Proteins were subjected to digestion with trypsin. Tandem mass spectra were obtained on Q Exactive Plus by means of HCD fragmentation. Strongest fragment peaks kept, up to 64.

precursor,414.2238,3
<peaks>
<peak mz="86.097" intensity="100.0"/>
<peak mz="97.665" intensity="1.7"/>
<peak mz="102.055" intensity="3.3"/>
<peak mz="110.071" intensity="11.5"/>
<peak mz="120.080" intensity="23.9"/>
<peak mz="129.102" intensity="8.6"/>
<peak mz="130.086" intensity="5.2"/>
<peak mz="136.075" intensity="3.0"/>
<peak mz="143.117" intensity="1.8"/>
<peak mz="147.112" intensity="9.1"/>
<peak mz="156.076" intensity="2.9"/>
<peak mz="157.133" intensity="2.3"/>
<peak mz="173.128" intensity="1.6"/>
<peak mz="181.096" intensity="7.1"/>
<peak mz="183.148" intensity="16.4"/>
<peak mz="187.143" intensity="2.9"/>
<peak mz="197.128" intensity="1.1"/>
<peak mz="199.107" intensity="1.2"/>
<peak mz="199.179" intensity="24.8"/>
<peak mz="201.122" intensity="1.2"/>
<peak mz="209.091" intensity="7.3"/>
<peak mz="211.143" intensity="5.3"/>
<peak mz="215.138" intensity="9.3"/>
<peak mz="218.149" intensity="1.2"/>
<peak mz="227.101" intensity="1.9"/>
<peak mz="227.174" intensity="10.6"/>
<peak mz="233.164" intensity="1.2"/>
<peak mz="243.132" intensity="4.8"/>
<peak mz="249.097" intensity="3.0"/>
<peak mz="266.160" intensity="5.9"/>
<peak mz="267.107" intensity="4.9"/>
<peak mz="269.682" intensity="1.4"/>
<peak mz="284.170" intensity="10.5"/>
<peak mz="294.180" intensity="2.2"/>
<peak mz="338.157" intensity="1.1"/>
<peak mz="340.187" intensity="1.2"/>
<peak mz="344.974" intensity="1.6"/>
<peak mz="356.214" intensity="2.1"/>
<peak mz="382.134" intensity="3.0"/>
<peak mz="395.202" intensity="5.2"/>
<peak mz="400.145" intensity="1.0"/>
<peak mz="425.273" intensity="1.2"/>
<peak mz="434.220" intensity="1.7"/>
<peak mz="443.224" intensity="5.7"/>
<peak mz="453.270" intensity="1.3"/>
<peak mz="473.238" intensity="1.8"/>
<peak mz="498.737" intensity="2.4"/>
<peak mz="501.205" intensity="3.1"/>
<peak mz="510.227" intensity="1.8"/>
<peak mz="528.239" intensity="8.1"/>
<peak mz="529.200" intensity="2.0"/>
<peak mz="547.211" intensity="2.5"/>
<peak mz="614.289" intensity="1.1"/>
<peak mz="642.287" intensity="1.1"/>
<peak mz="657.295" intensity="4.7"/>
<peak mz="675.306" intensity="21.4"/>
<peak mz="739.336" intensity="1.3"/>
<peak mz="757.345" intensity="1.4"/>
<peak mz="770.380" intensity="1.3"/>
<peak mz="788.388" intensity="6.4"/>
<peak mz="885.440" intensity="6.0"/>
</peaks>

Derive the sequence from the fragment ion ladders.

For precursor m/z 414.2238 and charge 3+: neutral mass 1239.650 Da.

y ladder (C-terminus first), start = water + proton (19.018):
y1 147.112: +128.094 = K
y2 284.170: +137.058 = H
y4 528.239: +244.069 = a gap (could be D + E, or M(+15.99) + P, in either order)
y5 675.306: +147.067 = F
y6 788.388: +113.082 = L/I
y7 885.440: +97.052 = P
Intact peptide (MH+) less the final y ion: 355.22 = an unresolved gap

b ladder from the N-terminus, baseline proton = 1.007:
b2 227.174: +226.167 = a gap consistent with L/I + L/I
b3 356.214: +129.040 = E
b4 453.270: +97.056 = P

From these steps alone: (226.167 Da)EPLF(244.069 Da)HK. Read L as L or I.

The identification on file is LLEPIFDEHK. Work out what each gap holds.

- LL: calculated 226.168, observed 226.167
- DE: calculated 244.070, observed 244.069
Total: 1239.650 Da calculated, 1239.650 Da from the precursor.

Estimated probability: 99%
Ions assigned:
mz,ion
86.10,imm(L/I)
102.06,imm(E)
110.07,imm(H)
120.08,imm(F)
129.10,y1-H2O
130.09,y1-NH3
147.11,y1
183.15,int. PI-CO
199.11,int. EP-CO
199.18,a2
209.09,int. EP-H2O
211.14,int. PI
215.14,int. LE-CO
227.10,int. EP
227.17,b2
243.13,int. LE
249.10,int. EH-H2O
266.16,y2-H2O
267.11,int. EH
284.17,y2
338.16,y5++
340.19,int. LEP
356.21,b3
382.13,int. DEH
395.20,y3-H2O
425.27,a4
434.22,y7-H2O++
443.22,y7++
453.27,b4
473.24,int. PIFD
498.74,y8-H2O++
510.23,y4-H2O
528.24,y4
529.20,int. FDEH
657.30,y5-H2O
675.31,y5
739.34,int. PIFDEH
770.38,y6-H2O
788.39,y6
885.44,y7